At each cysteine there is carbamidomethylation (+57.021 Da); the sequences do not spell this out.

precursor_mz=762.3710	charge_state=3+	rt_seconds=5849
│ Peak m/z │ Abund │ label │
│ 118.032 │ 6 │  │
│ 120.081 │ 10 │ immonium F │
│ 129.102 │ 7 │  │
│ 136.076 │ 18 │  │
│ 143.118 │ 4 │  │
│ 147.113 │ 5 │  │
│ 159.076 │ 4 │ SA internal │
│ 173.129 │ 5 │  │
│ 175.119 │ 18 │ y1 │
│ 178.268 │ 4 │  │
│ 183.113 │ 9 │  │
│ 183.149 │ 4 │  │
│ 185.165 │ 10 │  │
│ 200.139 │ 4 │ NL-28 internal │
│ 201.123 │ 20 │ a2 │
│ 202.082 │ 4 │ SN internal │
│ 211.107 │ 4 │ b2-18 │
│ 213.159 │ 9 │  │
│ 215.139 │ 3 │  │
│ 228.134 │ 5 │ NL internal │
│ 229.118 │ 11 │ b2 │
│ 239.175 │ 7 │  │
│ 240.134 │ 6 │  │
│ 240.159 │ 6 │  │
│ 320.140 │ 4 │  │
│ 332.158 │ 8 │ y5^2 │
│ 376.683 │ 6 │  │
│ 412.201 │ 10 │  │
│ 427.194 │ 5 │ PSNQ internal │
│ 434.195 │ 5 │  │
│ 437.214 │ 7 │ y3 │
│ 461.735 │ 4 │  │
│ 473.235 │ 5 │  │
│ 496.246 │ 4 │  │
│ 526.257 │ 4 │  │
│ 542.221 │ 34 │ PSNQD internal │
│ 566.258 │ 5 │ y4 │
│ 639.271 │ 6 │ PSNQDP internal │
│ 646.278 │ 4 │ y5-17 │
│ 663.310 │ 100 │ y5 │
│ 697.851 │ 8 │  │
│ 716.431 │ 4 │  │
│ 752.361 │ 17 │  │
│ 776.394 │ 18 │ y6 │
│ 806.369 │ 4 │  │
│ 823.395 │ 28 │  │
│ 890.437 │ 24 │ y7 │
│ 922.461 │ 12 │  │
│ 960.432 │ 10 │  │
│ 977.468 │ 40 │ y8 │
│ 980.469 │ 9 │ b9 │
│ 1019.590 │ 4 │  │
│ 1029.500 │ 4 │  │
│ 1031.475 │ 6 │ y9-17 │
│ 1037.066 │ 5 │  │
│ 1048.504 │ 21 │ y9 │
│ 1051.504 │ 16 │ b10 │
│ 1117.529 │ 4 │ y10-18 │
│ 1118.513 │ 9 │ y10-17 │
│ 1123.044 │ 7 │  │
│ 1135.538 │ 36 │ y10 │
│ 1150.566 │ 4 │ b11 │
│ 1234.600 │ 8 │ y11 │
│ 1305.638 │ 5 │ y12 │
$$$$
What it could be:
- EVPSNQDPLAVSASNLPEFDR	secure, 99%
PTMs: none; Formula: C98H153N27O36; Monoisotopic mass: 2284.0972 Da; Error: -2.6 ppm; Order taken from the database: E1-V2, P3-L9, F19-D20

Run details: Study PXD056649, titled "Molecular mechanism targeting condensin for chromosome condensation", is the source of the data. This one is from Saccharomyces cerevisiae. Purified proteins crosslinked with BS3 (or EDC/NHS), resolved by SDS-PAGE, bands reduced, alkylated, digested with GluC plus trypsin or trypsin only; EASY-Spray 50 cm C18 nanoLC, Orbitrap Fusion Lumos, high/high MS and MS2 in Orbitrap. Recorded for this sample: material: recombinant full-length Sgo1 with condensin holo-complex; treatment: BS3 crosslinking; extract: gel band, GluC then trypsin digest. Protease: trypsin. Instrument of acquisition: Orbitrap Fusion Lumos.